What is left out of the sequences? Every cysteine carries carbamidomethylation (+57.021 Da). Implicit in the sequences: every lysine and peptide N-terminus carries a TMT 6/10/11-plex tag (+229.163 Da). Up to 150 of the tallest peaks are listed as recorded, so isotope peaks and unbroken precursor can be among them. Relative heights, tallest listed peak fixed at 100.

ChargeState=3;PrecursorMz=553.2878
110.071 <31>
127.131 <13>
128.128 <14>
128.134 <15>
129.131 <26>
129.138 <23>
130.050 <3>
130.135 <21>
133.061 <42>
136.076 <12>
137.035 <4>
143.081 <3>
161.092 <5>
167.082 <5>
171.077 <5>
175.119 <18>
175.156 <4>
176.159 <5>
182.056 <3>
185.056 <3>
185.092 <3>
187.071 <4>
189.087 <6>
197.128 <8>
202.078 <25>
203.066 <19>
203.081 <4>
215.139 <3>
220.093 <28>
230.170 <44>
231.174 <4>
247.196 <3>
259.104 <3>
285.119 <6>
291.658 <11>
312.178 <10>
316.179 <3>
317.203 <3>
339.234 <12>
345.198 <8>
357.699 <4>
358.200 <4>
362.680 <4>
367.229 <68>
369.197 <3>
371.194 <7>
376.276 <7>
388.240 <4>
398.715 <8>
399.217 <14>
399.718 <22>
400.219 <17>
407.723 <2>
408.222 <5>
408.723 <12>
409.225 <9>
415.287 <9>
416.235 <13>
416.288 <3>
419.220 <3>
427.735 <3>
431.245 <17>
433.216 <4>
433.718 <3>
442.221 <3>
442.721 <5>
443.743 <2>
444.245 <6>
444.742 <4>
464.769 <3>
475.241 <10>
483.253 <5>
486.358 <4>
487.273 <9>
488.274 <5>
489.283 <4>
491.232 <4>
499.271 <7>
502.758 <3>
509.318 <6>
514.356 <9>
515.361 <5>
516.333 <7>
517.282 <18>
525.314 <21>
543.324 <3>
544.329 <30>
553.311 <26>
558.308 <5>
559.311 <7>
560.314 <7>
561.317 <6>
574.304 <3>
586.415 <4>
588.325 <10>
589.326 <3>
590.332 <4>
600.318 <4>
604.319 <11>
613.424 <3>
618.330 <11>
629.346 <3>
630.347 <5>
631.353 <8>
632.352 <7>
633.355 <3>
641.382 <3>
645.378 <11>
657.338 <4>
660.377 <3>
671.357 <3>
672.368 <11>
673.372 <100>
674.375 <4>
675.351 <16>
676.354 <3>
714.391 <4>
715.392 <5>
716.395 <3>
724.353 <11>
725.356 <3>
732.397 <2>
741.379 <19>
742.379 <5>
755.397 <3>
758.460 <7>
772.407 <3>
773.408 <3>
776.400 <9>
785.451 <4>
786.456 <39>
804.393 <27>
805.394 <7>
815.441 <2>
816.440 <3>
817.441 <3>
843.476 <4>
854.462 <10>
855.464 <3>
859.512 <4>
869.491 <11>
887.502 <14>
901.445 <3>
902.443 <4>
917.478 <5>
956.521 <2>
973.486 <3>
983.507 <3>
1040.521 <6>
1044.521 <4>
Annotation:
| m/z | ion |
|---|---|
| 175.119 | y1 +R |
| 312.178 | y2 +H |
| 475.241 | y3 +Y |
| 588.325 | y4 +L |
| 741.379 | y5 +H[Oxidation] |
| 371.194 | y5++ |
| 854.462 | y6 +L |
| 427.735 | y6++ |
| 983.507 | y7 +E |
| 1040.521 | y8 +G |
| 657.338 | y11++ +ATT |
| 345.198 | b1 +D |
| 416.235 | b2 +A |
| 517.282 | b3 +T |
| 618.330 | b4 +T |
| 675.351 | b5 +G |
| 804.393 | b6 +E |
| 917.478 | b7 +L |
| 724.353 | y5-NH3 |
| 362.680 | y5-NH3++ |
| 419.220 | y6-NH3++ |
| 483.253 | y7-H2O++ |
| 499.271 | b3-H2O |
| 600.318 | b4-H2O |
| 317.203 | a1 |
| 388.240 | a2 |
| 590.332 | a4 |
| 776.400 | a6 |
| 110.071 | immonium H |
| 136.076 | immonium Y |
| 230.170 | cleaved tag |
| 127.131 | reporter ion |
| 128.128 | reporter ion |
| 128.134 | reporter ion |
| 129.131 | reporter ion |
| 129.138 | reporter ion |
| 130.135 | reporter ion |
| 231.174 | cleaved tag 13C |
| 589.326 | y4 13C |
| 676.354 | b5 13C |
| 725.356 | y5-NH3 13C |
| 742.379 | y5 13C |
| 805.394 | b6 13C |
| 855.464 | y6 13C |
Proposed peptide: DATTGELH[Oxidation]LYHR
Match confidence: likely, 70%

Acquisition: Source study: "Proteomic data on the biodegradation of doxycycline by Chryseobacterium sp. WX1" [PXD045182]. Biological source: Chryseobacterium sp. P567. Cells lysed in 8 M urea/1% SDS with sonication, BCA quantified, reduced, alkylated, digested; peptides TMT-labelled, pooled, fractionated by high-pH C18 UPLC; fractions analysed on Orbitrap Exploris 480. Recorded for this sample: strain: WX1; material: cells; time: 24 h; medium: doxycycline degradation medium. Cleavage enzyme: trypsin. The measurements used Orbitrap Exploris 480 as the mass spectrometer and HCD for fragmentation.